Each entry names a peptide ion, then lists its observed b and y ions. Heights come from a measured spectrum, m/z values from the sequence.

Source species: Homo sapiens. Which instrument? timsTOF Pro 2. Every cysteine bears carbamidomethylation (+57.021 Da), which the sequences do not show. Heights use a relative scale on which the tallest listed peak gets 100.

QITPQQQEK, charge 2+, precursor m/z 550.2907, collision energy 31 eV
343.198 41 b3
404.214 100 y3
532.273 25 y4
660.331 63 y5
696.367 37 b6
757.384 79 y6
858.432 42 y7
953.469 37 b8
971.516 28 y8

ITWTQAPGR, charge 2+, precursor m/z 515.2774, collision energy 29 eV
400.230 91 y4
629.337 48 y6
630.325 100 b5
701.362 84 b6
815.416 41 y7

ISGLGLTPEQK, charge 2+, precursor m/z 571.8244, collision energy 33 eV
371.229 24 b4
428.250 31 b5
501.267 100 y4
602.314 59 y5
715.398 62 y6
739.435 37 b8
772.420 20 y7
885.504 33 y8
942.525 74 y9
1029.557 43 y10

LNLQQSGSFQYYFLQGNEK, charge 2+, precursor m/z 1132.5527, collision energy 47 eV
228.134 100 b2
341.218 14 b3
447.220 31 y4
469.277 22 b4
575.278 54 y5
597.336 52 b5
684.367 26 b6
688.362 41 y6
741.389 17 b7
835.431 26 y7
998.494 22 y8
1103.548 29 b10
1266.611 36 b11
1289.616 46 y10
1436.684 38 y11
1576.743 34 b13
1667.770 37 y14

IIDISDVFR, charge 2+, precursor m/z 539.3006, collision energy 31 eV
342.202 38 b3
421.256 100 y3
623.315 66 y5
736.399 92 y6
851.426 86 y7
964.510 54 y8

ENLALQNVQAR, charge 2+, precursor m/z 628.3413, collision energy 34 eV
357.177 33 b3
374.215 67 y3
428.214 26 b4
473.283 30 y4
587.326 27 y5
669.357 37 b6
715.385 100 y6
828.469 70 y7
899.506 34 y8
1012.590 14 y9

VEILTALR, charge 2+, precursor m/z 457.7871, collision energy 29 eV
359.240 70 y3
460.288 72 y4
573.372 75 y5
686.456 100 y6
815.499 74 y7

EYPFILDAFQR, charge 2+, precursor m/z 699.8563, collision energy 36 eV
450.246 35 y3
521.283 26 y4
537.234 27 b4
636.310 74 y5
650.318 33 b5
749.394 97 y6
862.478 100 y7
1009.547 36 y8
1106.599 26 y9

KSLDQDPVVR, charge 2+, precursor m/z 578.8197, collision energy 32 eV
329.218 61 b3
373.256 63 y3
444.245 6 b4
470.309 100 y4
572.304 46 b5
585.336 56 y5
687.331 79 b6
713.394 93 y6
828.421 96 y7
883.452 31 b8
941.505 66 y8
982.520 27 b9
1028.537 56 y9

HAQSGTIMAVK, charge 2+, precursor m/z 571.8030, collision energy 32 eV
424.194 69 b4
695.347 68 b7
806.444 67 y8
826.388 100 b8
897.425 39 b9
934.503 95 y9
1005.540 92 y10

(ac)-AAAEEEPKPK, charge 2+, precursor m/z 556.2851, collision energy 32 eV
244.166 60 y2
256.129 65 b3
372.261 52 y3
385.172 44 b4
469.313 52 y4
598.356 100 y5
727.398 63 y6
856.441 76 y7
927.478 52 y8
998.515 21 y9